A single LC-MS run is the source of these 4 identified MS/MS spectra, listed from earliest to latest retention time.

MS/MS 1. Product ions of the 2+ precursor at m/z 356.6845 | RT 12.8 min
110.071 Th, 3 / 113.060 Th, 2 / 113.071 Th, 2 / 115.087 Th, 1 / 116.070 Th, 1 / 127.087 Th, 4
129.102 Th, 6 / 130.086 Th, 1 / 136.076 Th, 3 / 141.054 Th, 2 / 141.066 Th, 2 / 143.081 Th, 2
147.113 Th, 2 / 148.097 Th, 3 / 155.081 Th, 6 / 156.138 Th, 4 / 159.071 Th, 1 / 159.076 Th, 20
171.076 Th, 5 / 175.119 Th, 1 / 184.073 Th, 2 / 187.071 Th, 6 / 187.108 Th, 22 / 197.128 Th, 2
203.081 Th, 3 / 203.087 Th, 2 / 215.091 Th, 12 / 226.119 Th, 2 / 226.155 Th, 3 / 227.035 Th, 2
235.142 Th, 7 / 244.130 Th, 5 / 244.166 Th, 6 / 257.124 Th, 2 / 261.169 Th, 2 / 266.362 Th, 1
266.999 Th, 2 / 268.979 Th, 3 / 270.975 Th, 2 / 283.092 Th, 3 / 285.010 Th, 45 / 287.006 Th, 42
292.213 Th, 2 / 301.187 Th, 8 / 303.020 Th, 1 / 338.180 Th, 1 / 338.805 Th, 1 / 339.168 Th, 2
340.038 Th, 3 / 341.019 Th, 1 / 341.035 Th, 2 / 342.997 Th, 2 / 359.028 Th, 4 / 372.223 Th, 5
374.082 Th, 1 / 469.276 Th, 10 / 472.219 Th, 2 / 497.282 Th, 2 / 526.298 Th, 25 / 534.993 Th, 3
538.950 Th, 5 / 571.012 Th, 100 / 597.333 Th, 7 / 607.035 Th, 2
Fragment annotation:
147.113 y1 +K
244.166 y2 +P
301.187 y3 +G
372.223 y4 +A
469.276 y5 +P
235.142 y5++
526.298 y6 +G
597.333 y7 +A
187.071 b2 +DA
129.102 y1-H2O
130.086 y1-NH3
226.155 y2-H2O
159.076 a2
226.119 internal AGP
Candidate peptides:
1. DAGPAGPK [0.99]

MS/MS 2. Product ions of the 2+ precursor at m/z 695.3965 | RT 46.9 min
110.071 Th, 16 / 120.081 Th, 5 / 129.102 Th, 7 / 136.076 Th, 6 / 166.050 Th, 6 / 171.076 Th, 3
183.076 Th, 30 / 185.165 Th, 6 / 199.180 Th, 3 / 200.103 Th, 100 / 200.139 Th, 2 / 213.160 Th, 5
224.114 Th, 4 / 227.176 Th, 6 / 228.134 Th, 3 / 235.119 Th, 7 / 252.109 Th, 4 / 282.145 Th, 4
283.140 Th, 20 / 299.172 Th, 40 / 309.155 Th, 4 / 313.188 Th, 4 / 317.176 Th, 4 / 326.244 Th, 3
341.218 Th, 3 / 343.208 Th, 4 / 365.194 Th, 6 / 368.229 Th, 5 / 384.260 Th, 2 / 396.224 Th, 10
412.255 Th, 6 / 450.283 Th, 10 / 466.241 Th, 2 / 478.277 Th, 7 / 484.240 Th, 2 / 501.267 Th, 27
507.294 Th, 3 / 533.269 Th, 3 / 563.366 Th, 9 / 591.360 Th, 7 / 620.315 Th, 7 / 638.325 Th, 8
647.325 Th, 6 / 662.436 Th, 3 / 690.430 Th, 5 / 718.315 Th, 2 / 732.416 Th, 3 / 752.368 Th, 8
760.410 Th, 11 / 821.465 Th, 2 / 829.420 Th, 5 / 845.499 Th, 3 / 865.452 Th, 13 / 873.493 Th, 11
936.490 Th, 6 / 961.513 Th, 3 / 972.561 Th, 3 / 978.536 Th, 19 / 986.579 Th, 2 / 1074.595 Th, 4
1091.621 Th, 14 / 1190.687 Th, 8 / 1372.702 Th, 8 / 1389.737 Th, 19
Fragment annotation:
501.267 y5
638.325 y6 +H
752.368 y7 +N
865.452 y8 +L
978.536 y9 +I
1091.621 y10 +I
1190.687 y11 +V
200.103 b2 +AQ
299.172 b3 +V
412.255 b4 +I
986.579 b9
484.240 y5-NH3
620.315 y6-H2O
961.513 y9-NH3
1074.595 y10-NH3
183.076 b2-NH3
282.145 b3-NH3
384.260 a4
185.165 internal VI-CO
199.180 internal II-CO
200.139 internal QV-CO
213.160 internal VI
224.114 internal NH-CO
227.176 internal II
228.134 internal QV
235.119 internal HP
252.109 internal NH
283.140 internal PGQ
326.244 internal VII
341.218 internal QVI
365.194 internal LNH
396.224 internal PGQI
478.277 internal ILNH
110.071 Imm-H
Candidate peptides:
1. AQVIILNHPGQIS [0.99]

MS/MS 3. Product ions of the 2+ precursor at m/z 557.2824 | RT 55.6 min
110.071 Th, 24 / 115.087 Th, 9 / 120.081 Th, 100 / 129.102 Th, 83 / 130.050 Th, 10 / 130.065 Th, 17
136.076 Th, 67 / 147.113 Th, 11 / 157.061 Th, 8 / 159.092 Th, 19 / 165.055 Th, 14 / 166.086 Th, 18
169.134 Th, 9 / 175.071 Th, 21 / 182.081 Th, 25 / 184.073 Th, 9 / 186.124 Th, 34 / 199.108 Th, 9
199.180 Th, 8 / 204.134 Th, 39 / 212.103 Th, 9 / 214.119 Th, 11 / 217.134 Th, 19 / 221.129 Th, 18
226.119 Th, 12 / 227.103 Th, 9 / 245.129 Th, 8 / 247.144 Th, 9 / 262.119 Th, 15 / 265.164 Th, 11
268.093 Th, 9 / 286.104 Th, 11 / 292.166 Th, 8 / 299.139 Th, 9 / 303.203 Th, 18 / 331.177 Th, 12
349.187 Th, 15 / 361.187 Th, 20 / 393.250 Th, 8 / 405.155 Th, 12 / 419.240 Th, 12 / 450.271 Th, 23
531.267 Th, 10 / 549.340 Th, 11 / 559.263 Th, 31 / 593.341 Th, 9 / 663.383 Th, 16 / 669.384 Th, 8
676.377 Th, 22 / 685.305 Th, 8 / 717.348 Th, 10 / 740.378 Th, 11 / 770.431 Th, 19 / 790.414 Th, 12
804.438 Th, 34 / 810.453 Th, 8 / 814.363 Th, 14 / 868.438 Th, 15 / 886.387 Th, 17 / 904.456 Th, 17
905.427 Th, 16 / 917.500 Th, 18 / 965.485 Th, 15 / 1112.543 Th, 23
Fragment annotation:
147.113 y1 +K
204.134 y2 +G
303.203 y3 +V
450.271 y4 +F
549.340 y5 +V
663.383 y6 +N
810.453 y7 +F
129.102 y1-H2O
186.124 y2-H2O
286.104 b3-H2O
175.071 a2
361.187 internal FNV
120.081 Imm-F
Candidate peptides:
1. DSTFNVFVGK [0.99]

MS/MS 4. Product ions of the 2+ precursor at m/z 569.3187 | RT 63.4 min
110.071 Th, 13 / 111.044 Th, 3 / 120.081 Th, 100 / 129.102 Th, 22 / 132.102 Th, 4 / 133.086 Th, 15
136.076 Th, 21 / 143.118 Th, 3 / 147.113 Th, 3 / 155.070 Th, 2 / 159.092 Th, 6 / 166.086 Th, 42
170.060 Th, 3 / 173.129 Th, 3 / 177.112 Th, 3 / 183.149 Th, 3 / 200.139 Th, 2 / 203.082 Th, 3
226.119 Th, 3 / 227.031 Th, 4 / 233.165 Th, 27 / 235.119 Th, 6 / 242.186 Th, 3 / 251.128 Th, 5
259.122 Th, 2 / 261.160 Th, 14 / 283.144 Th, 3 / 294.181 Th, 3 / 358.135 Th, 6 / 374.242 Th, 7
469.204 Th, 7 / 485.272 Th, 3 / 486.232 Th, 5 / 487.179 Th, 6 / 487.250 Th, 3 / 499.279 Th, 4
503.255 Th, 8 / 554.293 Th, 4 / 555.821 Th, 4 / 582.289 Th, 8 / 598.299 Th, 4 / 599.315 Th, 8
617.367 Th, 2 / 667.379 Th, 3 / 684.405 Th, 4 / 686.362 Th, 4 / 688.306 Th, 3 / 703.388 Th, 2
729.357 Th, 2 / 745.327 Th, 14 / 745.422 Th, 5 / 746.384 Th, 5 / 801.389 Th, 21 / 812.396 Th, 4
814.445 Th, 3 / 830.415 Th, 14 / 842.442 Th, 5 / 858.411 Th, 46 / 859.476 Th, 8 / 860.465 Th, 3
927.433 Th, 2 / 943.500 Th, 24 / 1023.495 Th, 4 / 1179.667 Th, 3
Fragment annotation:
166.086 y1 +F
261.160 b2 +IF
374.242 b3 +L
617.367 b5 +KD
745.422 b6 +Q
859.476 b7 +N
746.384 y6-H2O
842.442 b7-NH3
233.165 a2
358.135 internal DQN
485.272 internal LKDQ
486.232 internal KDQN
120.081 Imm-F
Candidate peptides:
1. IFLKDQNIF [0.90]

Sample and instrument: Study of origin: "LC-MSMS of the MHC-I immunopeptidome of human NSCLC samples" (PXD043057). The sample was prepared from Homo sapiens. The sample: material: lung tumor tissue; clinical group: non-small cell lung carcinoma; extract: MHC class I immunoprecipitation (W6/32), eluted peptides. The peptides were analyzed without enzymatic digestion. Source instrument: orbitrap.